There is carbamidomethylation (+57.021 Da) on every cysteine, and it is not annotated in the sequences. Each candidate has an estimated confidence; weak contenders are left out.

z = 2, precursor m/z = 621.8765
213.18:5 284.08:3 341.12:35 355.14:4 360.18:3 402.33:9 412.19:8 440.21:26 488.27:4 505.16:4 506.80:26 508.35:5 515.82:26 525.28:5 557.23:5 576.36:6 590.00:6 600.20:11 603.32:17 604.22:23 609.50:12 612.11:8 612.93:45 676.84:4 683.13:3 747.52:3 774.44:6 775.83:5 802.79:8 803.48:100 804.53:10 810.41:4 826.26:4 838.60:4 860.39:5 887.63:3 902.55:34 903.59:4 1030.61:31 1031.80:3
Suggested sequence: no confident match
Precursor neutral mass: 1241.738 Da

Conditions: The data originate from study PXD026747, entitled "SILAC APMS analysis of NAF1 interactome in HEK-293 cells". The sample material stems from Homo sapiens. Conditions of this sample: strain: Flp-In T-REx 293; material: cells; time: 3 h induction. enzyme=trypsin. Tandem mass spectra were obtained on LTQ Orbitrap Elite. The fragment scans are low resolution (about ±0.5 m/z).